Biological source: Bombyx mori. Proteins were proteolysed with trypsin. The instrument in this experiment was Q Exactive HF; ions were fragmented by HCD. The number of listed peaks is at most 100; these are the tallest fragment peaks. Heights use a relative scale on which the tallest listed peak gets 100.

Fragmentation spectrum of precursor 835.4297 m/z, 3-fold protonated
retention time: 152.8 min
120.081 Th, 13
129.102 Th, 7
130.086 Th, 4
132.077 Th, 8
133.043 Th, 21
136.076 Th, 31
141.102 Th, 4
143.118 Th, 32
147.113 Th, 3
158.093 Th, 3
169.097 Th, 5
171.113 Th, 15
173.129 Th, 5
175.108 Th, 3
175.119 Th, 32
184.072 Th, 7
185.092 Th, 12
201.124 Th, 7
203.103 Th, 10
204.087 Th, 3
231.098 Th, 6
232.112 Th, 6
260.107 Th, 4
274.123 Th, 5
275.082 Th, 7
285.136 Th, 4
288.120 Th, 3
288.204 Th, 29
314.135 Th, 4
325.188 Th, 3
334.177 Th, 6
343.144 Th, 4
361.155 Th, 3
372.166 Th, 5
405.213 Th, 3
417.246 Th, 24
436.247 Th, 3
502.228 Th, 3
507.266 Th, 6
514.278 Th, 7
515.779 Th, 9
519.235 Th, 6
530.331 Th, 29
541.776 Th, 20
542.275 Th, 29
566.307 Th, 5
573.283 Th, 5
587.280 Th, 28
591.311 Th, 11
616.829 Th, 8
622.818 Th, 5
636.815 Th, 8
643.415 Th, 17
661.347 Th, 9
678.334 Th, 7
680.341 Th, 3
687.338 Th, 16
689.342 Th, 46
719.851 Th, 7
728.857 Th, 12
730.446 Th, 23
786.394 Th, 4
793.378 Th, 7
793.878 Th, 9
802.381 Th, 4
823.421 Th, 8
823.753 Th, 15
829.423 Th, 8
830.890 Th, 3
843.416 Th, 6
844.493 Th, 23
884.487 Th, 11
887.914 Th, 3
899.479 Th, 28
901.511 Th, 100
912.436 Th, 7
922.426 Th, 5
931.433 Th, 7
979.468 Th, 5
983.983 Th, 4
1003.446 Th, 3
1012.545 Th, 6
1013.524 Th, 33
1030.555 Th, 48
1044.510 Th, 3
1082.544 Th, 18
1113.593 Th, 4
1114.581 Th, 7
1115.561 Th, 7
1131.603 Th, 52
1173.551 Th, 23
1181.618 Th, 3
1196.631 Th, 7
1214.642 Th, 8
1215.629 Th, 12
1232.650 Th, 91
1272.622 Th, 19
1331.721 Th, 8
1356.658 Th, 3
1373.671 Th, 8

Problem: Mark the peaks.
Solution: 901.511 is y8, 1232.650 is y11, 1131.603 is y10, 1030.555 is y9, 689.342 is b6, 1013.524 is b9, 175.119 is y1, 143.118 is a2, 136.076 is Imm-Y, 530.331 is y4, 288.204 is y2, 542.275 is b5, 587.280 is b10++, 899.479 is b8, 417.246 is y3, 1173.551 is b10, 730.446 is y6, 844.493 is y7, 133.043 is Imm-C(cam), 1272.622 is b11, 643.415 is y5, 687.338 is b12++, 171.113 is b2, 120.081 is Imm-F, 728.857 is b13-H2O++, 1215.629 is y11-NH3, 185.092 is int. TT-H2O, 884.487 is y8-NH3, 203.103 is int. TT, 661.347 is a6, 515.779 is y9++, 793.878 is b14-H2O++ iso1, 616.829 is y11++, 1331.721 is y12, 829.423 is parent-H2O+++, 1214.642 is y11-H2O, 636.815 is b11++, 1373.671 is b12, 275.082 is int. NC(cam), 1114.581 is y10-NH3, 678.334 is b12-H2O++, 793.378 is b14-H2O++, 514.278 is a5, 201.124 is int. VT, 931.433 is b17++, 507.266 is b9++, 232.112 is int. C(cam)V-CO, 334.177 is b3, 231.098 is int. TE, 519.235 is int. YAHF, 1012.545 is y9-H2O, 566.307 is y10++, 372.166 is int. YAH, 173.129 is int. VT-CO, 922.426 is b17-H2O++, 979.468 is b18-NH3++, 786.394 is b7, 285.136 is int. HF, 343.144 is int. C(cam)VT-H2O, 1113.593 is y10-H2O, 802.381 is b14++, 260.107 is int. C(cam)V, 405.213 is b4, 175.108 is int. TT-CO, 288.120 is int. TEG, 1044.510 is b19++, 158.093 is y1-NH3, 887.914 is b16++, 325.188 is int. PIN, 361.155 is int. C(cam)VT, 830.890 is b15++

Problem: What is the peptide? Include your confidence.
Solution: AVYAHFPINC(cam)VTTEGNSIIEIR - 99%

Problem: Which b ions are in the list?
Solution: b2, b3, b4, b5, b6, b7, b8, b9, b10, b11, b12, b14, b15, b16, b17 and b19.